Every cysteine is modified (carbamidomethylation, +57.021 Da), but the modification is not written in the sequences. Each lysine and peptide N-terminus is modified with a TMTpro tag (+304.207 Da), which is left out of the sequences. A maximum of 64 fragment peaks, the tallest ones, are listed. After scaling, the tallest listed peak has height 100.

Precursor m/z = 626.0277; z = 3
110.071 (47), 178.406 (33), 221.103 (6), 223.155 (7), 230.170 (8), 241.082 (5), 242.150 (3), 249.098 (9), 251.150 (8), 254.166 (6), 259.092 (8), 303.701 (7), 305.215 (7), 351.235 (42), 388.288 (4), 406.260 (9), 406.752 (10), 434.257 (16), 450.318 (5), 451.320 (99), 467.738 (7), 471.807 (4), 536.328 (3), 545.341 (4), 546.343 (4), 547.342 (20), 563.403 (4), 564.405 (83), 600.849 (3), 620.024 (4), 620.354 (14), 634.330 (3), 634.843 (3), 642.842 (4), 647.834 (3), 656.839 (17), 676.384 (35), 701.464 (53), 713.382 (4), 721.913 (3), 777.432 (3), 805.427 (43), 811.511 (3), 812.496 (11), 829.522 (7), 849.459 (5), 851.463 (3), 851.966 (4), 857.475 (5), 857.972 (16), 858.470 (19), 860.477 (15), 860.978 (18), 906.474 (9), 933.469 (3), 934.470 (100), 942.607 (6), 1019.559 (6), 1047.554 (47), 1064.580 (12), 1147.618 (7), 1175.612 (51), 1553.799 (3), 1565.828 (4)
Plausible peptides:
1. ELEEELQHLK | near certain
Calculated mass: 1875.0599 Da
Mass error: +0.7 ppm
Bond coverage: 9 of 9
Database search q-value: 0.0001
Order not shown by the fragments: none
Identified fragments:
110.071 47 imm(H)
178.406 33 n/a
221.103 6 n/a
223.155 7 int HL-CO
230.170 8 n/a
241.082 5 int EE-H2O
242.150 3 int LQ
249.098 9 n/a
251.150 8 int HL
254.166 6 n/a
259.092 8 int EE
303.701 7 n/a
305.215 7 whole tag
351.235 42 y3++
388.288 4 n/a
406.260 9 a1+
406.752 10 y4-NH3++
434.257 16 b1+
450.318 5 n/a
451.320 99 y1+
467.738 7 n/a
471.807 4 y5++
536.328 3 y6++
545.341 4 n/a
546.343 4 n/a
547.342 20 b2+
563.403 4 n/a
564.405 83 y2+
600.849 3 y7++
620.024 4 precursor-H2O+++
620.354 14 precursor-NH3+++
634.330 3 n/a
634.843 3 n/a
642.842 4 n/a
647.834 3 b8-H2O++
656.839 17 b8++
676.384 35 b3+
701.464 53 y3+
713.382 4 b9++
721.913 3 y9++
777.432 3 a4+
805.427 43 b4+
811.511 3 y4-H2O+
812.496 11 y4-NH3+
829.522 7 y4+
849.459 5 n/a
851.463 3 n/a
851.966 4 n/a
857.475 5 n/a
857.972 16 n/a
858.470 19 n/a
860.477 15 n/a
860.978 18 n/a
906.474 9 a5+
933.469 3 n/a
934.470 100 b5+
942.607 6 y5+
1019.559 6 a6+
1047.554 47 b6+
1064.580 12 n/a
1147.618 7 a7+
1175.612 51 b7+
1553.799 3 n/a
1565.828 4 n/a

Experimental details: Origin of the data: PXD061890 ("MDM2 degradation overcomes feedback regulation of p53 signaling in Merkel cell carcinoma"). Sample origin: Homo sapiens. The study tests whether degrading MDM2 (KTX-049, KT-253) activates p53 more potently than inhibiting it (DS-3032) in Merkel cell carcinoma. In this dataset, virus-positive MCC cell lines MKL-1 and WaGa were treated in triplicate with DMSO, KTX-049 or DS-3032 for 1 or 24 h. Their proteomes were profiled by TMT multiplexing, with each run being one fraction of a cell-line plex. Protease for the digest: trypsin. Fragmentation: HCD; instrument: Orbitrap Fusion Lumos.